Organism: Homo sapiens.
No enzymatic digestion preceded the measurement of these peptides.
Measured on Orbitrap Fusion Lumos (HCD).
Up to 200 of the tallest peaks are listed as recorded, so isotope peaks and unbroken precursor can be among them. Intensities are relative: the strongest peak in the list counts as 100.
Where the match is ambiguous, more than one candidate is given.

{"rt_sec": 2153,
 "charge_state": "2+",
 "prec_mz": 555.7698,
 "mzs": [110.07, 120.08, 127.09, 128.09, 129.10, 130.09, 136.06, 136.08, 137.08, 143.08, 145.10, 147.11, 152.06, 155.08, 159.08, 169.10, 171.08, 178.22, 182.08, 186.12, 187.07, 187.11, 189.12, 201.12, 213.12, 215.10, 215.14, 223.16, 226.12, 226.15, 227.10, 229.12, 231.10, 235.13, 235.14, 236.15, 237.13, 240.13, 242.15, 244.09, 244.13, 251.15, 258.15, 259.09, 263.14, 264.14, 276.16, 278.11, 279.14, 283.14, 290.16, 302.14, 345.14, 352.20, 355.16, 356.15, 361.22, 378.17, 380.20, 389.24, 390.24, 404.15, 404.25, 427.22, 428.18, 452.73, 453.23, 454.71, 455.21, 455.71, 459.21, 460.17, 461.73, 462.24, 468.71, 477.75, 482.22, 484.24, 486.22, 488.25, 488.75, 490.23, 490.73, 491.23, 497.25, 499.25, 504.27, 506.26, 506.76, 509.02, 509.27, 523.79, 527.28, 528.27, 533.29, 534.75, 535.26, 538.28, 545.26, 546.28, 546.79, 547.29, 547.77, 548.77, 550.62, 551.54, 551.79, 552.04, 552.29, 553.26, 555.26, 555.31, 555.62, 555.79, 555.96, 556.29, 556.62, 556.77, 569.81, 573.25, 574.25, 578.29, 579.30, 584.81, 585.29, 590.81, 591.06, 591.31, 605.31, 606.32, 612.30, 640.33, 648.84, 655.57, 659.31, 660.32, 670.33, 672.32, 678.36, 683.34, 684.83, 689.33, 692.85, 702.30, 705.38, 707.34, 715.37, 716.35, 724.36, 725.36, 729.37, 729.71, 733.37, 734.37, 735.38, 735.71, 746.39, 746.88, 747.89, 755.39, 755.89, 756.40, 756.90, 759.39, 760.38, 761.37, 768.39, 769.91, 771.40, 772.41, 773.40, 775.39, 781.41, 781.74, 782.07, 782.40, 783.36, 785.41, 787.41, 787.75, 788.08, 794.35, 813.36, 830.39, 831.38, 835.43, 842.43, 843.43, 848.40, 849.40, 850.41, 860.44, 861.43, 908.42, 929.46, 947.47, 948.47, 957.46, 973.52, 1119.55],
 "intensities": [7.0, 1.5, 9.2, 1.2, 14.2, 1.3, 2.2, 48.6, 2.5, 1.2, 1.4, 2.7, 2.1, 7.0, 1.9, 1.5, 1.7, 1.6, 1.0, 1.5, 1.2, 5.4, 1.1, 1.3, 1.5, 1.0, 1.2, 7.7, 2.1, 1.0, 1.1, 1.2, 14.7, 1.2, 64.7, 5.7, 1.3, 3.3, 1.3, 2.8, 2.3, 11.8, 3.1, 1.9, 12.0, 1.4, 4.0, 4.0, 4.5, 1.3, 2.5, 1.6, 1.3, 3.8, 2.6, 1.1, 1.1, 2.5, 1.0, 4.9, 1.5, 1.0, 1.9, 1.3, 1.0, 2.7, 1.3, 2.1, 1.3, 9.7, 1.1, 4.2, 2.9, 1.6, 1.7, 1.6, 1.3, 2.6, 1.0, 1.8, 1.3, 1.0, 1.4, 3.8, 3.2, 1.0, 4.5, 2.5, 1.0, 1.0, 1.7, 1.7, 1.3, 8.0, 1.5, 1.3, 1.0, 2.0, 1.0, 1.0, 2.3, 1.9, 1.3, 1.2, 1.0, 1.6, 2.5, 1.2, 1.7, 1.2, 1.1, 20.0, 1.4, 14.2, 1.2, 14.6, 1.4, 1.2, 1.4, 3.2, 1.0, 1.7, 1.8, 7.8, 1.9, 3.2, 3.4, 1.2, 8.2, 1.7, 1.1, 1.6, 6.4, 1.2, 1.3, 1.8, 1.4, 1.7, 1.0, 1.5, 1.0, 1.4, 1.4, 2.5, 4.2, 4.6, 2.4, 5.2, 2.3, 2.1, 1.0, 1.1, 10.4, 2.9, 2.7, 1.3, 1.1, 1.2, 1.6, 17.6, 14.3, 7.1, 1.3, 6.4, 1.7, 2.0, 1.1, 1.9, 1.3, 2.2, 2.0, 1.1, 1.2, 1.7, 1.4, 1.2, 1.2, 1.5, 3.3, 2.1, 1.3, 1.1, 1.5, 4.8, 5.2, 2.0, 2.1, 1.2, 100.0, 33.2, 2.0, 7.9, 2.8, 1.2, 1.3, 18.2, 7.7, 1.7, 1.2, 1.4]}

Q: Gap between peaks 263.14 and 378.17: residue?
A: Observed difference: 115.03. Matching residue: aspartate (D). Residue mass: 115.03.

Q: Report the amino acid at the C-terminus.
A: Lysine [K].

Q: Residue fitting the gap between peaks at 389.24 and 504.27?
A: Difference 115.03, in line with aspartate (D) (residue mass 115.03).

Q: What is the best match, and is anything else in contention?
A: YVDQTDLEK
Confidence: 0.99

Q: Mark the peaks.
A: [(129.10, "y1-H2O"), (130.09, "y1-NH3"), (136.08, "Y immonium"), (137.08, "Y immonium isotope"), (147.11, "y1"), (187.11, "internal VD-CO"), (201.12, "internal DL-CO"), (215.10, "internal VD"), (229.12, "internal DL"), (235.14, "a2"), (236.15, "a2 isotope"), (244.09, "internal DQ"), (258.15, "y2-H2O"), (263.14, "b2"), (264.14, "b2 isotope"), (276.16, "y2"), (345.14, "internal DQT"), (378.17, "b3"), (389.24, "y3"), (390.24, "y3 isotope"), (459.21, "internal TDLE"), (460.17, "internal DQTD"), (504.27, "y4"), (605.31, "y5"), (606.32, "y5 isotope"), (715.37, "y6-H2O"), (716.35, "y6-NH3"), (733.37, "y6"), (734.37, "y6 isotope"), (735.38, "y6 2nd isotope"), (830.39, "y7-H2O"), (831.38, "y7-NH3"), (848.40, "y7"), (849.40, "y7 isotope"), (850.41, "y7 2nd isotope"), (929.46, "y8-H2O"), (947.47, "y8"), (948.47, "y8 isotope")]
Likely also present: EELQITAGRHGDSVR [z=3] - b2 259.09, y3 361.22, y6 670.33, b7 785.41, b8 842.43